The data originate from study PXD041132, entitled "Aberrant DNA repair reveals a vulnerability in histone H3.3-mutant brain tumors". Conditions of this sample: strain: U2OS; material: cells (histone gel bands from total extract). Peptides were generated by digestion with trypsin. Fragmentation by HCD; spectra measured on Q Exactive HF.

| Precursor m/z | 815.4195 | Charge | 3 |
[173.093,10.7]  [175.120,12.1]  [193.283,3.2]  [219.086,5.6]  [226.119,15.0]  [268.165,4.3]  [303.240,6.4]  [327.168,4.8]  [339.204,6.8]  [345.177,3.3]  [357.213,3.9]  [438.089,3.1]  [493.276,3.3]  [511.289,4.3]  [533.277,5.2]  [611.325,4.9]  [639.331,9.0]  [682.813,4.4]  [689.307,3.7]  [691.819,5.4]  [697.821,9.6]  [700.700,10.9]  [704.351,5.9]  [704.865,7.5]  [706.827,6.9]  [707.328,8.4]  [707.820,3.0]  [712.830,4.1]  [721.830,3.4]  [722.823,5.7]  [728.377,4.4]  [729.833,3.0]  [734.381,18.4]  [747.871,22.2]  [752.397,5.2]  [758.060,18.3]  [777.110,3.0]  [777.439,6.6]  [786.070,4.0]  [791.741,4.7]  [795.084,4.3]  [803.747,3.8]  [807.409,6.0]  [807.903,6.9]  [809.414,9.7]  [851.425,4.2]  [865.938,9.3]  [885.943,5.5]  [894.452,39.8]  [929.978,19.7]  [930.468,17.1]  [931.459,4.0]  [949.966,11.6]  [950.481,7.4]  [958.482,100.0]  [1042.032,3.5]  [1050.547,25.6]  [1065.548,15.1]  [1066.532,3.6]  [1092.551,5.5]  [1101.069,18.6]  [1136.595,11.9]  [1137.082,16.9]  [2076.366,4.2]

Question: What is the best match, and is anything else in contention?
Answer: ATATK(+56.03)GAGVHSGERPPHSLSSNAR
Conf.: probable, 90%
Lower-ranked matches: n/a

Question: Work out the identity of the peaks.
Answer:
* 958.482 = y19^2+
* 894.452 = y17^2+
* 1050.547 = y20^2+
* 747.871 = y14^2+
* 929.978 = y18^2+
* 1101.069 = y21^2+
* 734.381 = y7
* 758.060 = y22^3+
* 1065.548 = y10
* 226.119 = b3-18
* 175.120 = y1
* 1136.595 = y22^2+
* 949.966 = y19-17^2+
* 173.093 = b2
* 809.414 = parent-18^3+
* 865.938 = y16^2+
* 950.481 = y9-18
* 807.903 = y15-17^2+
* 339.204 = internal ATK(+56.03)-18
* 807.409 = y15-18^2+
* 704.351 = y13^2+
* 885.943 = y17-17^2+
* 1092.551 = y21-17^2+
* 533.277 = y10^2+
* 611.325 = y11^2+
* 327.168 = b4-18
* 791.741 = y23^3+
* 511.289 = b5-18
* 357.213 = internal ATK(+56.03)
* 1042.032 = y20-17^2+
* 345.177 = b4